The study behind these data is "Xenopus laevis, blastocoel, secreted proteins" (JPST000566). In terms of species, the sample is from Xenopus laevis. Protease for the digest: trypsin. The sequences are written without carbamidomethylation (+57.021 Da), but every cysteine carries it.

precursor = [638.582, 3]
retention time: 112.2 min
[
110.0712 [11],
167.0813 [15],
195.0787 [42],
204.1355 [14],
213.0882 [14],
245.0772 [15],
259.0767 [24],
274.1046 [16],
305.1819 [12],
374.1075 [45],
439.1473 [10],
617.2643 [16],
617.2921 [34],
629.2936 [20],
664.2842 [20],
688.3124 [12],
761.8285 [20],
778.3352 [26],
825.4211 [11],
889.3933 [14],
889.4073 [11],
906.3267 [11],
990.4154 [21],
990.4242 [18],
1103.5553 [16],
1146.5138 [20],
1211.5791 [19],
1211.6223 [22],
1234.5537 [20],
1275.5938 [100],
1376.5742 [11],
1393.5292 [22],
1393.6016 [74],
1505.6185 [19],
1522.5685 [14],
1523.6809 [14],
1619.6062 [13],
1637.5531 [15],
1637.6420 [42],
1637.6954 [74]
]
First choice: EM[Oxidation]DECSRPDNGGCSQR - 99%
Formula: C69H112N26O32S3 | Calculated monoisotopic mass: 1912.7098 Da | Matched intensity: 42%
Peak assignments: 213.0882 is b(2)-CH4SO | 259.0767 is b(2)-H2O | 374.1075 is b(3)-H2O | 617.2643 is y(11)++ | 664.2842 is y(6) | 688.3124 is y(12)-H2O++ | 761.8285 is y(13)++ | 778.3352 is y(7) | 906.3267 is b(7)-H2O | 990.4154 is y(9) | 1146.5138 is y(10) | 1376.5742 is y(12)-NH3 | 1393.6016 is y(12) | 1505.6185 is y(13)-NH3 | 1522.5685 is y(13) | 1619.6062 is y(14)-H2O | 1637.6420 is y(14)